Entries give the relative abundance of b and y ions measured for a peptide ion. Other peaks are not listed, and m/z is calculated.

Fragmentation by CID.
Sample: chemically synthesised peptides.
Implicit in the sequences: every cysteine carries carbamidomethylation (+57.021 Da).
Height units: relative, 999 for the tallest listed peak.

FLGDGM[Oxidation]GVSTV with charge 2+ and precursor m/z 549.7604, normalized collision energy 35
Mz 981.435 Int 294 (b10) / Mz 880.387 Int 294 (b9) / Mz 838.361 Int 59 (y9) / Mz 793.355 Int 999 (b8) / Mz 781.340 Int 29 (y8) / Mz 694.286 Int 29 (b7)
Mz 666.313 Int 59 (y7) / Mz 637.265 Int 352 (b6) / Mz 609.291 Int 29 (y6) / Mz 462.256 Int 264 (y5) / Mz 433.208 Int 470 (b4) / Mz 405.234 Int 29 (y4)
Mz 318.181 Int 29 (b3) / Mz 306.166 Int 352 (y3) / Mz 261.160 Int 59 (b2) / Mz 219.134 Int 147 (y2)

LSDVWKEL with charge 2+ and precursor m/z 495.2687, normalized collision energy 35
Mz 876.446 Int 216 (y7) / Mz 858.436 Int 783 (b7) / Mz 789.414 Int 918 (y6) / Mz 729.393 Int 162 (b6) / Mz 674.387 Int 297 (y5) / Mz 601.298 Int 378 (b5)
Mz 575.319 Int 999 (y4) / Mz 438.727 Int 216 (y7(2+)) / Mz 429.721 Int 918 (b7(2+)) / Mz 415.219 Int 594 (b4) / Mz 395.211 Int 54 (y6(2+)) / Mz 389.239 Int 513 (y3)
Mz 365.200 Int 27 (b6(2+)) / Mz 316.150 Int 270 (b3) / Mz 261.145 Int 108 (y2) / Mz 201.123 Int 297 (b2)

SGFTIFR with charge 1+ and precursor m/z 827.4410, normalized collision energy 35
Mz 740.409 Int 162 (y6) / Mz 683.388 Int 297 (y5) / Mz 653.329 Int 243 (b6) / Mz 536.319 Int 297 (y4) / Mz 506.261 Int 567 (b5) / Mz 435.271 Int 351 (y3)
Mz 393.177 Int 999 (b4) / Mz 322.187 Int 351 (y2) / Mz 292.129 Int 270 (b3)

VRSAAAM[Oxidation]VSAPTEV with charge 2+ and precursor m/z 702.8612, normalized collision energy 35
Mz 1158.594 Int 60 (b12) / Mz 1149.546 Int 20 (y12) / Mz 960.493 Int 999 (b10) / Mz 920.439 Int 30 (y9) / Mz 889.456 Int 150 (b9) / Mz 849.402 Int 40 (y8)
Mz 802.424 Int 260 (b8) / Mz 653.327 Int 50 (y13(2+)) / Mz 644.322 Int 559 (b13(2+)) / Mz 603.298 Int 140 (y6) / Mz 579.800 Int 50 (b12(2+)) / Mz 556.320 Int 120 (b6)
Mz 529.277 Int 40 (b11(2+)) / Mz 516.266 Int 140 (y5) / Mz 485.283 Int 80 (b5) / Mz 480.750 Int 60 (b10(2+)) / Mz 445.229 Int 629 (y4) / Mz 414.246 Int 40 (b4)
Mz 401.716 Int 20 (b8(2+)) / Mz 348.177 Int 20 (y3) / Mz 343.209 Int 30 (b3) / Mz 256.177 Int 20 (b2) / Mz 247.129 Int 20 (y2)